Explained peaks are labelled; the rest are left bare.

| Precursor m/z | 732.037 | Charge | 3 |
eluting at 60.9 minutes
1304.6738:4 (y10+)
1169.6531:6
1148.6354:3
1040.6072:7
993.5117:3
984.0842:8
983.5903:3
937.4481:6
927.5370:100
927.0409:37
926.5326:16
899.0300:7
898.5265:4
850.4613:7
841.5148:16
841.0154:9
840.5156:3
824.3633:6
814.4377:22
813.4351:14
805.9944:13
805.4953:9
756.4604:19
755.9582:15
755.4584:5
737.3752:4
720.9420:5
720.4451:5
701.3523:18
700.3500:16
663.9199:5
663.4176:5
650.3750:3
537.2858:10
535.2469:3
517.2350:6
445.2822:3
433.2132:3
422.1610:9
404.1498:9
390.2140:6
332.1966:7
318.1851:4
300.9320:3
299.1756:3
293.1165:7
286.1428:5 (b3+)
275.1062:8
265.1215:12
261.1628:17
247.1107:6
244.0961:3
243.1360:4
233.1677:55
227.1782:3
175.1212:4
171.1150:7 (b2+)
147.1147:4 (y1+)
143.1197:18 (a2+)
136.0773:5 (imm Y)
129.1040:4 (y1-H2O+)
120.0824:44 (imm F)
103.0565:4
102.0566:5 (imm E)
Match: GIDYDNLVTFYENLDFKK
Confidence: 0.90
Elemental formula: C102H148N22O32
Cleavages seen: 4 of 17
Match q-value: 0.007
Residues whose order the peaks leave open: G1-I2, Y4-V8, T9-K17
Probably mixed in: EYELLLYFSQR (2+, m/z 730.88): y1+ 175.1212, b2+ 293.1165, y3+ 390.2140, b3+ 422.1610, b4+ 535.2469, y4+ 537.2858, y5+ 700.3500, y6+ 813.4351

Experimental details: Recorded for this sample: material: bacterial cells; medium: meat simulation medium; time: exponential growth phase. Proteins were proteolysed with trypsin. Instrument: Q Exactive HF-X, HCD.